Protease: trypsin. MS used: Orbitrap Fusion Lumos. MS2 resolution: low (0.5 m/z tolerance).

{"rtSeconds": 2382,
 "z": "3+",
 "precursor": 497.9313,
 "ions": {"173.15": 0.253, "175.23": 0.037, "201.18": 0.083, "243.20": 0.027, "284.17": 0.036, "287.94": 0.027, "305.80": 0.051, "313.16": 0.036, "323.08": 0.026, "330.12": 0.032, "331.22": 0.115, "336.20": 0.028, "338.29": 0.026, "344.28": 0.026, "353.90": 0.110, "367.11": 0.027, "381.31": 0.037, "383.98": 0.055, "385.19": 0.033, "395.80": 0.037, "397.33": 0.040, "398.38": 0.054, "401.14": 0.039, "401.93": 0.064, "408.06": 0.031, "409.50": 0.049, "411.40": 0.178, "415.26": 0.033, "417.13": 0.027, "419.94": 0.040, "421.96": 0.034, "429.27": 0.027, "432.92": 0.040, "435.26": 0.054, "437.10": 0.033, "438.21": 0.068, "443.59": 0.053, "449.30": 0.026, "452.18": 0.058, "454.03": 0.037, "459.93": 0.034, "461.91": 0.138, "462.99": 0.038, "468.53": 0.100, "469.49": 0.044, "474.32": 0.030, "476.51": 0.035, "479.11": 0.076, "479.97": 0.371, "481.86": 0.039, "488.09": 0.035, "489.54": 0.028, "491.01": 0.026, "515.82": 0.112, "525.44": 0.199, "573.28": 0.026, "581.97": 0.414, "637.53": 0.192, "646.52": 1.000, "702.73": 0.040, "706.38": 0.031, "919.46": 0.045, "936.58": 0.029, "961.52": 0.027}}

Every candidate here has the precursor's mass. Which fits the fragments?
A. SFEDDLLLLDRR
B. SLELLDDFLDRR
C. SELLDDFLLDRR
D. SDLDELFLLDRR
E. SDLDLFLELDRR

Selected: B, SLELLDDFLDRR.

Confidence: 99%
Ions assigned: 175.23 = y1, 331.22 = y2, 706.38 = y5, 353.90 = y5(2+), 411.40 = y6(2+), 936.58 = y7, 468.53 = y7(2+), 525.44 = y8(2+), 581.97 = y9(2+), 646.52 = y10(2+), 201.18 = b2, 330.12 = b3, 637.53 = y10-18(2+), 173.15 = a2